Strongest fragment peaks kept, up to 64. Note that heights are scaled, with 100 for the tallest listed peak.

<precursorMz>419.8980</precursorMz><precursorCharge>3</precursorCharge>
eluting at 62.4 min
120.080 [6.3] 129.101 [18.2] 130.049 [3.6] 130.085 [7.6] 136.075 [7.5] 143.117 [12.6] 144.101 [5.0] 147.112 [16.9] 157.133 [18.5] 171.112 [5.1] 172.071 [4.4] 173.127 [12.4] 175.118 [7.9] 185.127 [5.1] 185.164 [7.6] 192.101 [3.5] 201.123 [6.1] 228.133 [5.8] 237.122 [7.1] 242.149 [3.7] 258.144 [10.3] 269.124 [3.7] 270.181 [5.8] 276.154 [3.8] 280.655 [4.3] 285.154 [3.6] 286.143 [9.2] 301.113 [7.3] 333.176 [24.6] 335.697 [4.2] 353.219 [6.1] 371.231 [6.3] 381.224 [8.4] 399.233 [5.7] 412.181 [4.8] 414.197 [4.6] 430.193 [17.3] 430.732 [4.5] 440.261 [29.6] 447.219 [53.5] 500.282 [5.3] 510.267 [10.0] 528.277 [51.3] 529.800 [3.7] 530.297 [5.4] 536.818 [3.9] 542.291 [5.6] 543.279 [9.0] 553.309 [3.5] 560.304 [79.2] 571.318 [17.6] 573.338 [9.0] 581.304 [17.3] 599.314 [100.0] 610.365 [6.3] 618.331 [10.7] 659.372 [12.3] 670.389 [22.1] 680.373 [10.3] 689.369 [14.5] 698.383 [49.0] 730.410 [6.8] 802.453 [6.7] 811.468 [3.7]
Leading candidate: ERLEAVLNGEK
ID confidence: 0.99
Modified residues: none; Share of listed intensity explained: 73%; Bond coverage: 8 of 10; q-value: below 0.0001; Protein match: Uroporphyrinogen decarboxylase (ABID13_000135, A0AA41FBU5); Position in protein: 6-16; Taxon: Enterocloster citroniae; Residues whose order the peaks leave open: E1-L3
Peak identities:
| m/z | ion |
|---|---|
| 599.314 | b5 |
| 560.304 | y5 |
| 447.219 | y4 |
| 528.277 | b4 |
| 698.383 | b6 |
| 333.176 | y3 |
| 670.389 | a6 |
| 129.101 | y1-H2O |
| 571.318 | a5 |
| 581.304 | b5-H2O |
| 430.193 | y4-NH3 |
| 147.112 | y1 |
| 143.117 | internal-AV-CO |
| 659.372 | y6 |
| 258.144 | y2-H2O |
| 680.373 | b6-H2O |
| 510.267 | b4-H2O |
| 543.279 | y5-NH3 |
| 381.224 | b3-H2O |
| 130.085 | y1-NH3 |
| 301.113 | internal-NGE |
| 730.410 | y7 |
| 228.133 | internal-LN |
| 399.233 | b3 |
| 542.291 | y5-H2O |
| 500.282 | a4 |
| 171.112 | internal-AV |
| 414.197 | internal-LNGE |
| 172.071 | internal-NG |
| 280.655 | y5++ |
| 276.154 | y2 |
| 811.468 | b7 |
| 269.124 | b2-NH3 |
| 285.154 | internal-LNG |
Another precursor seems to contribute: AIGIVLAGGNSKR (3+), giving y1 175.118, b2 185.127, b3 242.149, y6 618.331, y7 689.369, y8 802.453

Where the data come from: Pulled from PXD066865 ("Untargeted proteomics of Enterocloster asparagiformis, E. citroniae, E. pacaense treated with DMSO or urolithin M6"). Anaerobic cultures treated 4 h with 50 µM urolithin M6 or DMSO; cells pelleted, PBS-washed, sonicated in Tris/NaCl lysis buffer with protease inhibitors; soluble proteins analysed by untargeted LC-MS/MS on an Orbitrap Fusion. Protease for the digest: trypsin. Measured on Orbitrap Fusion.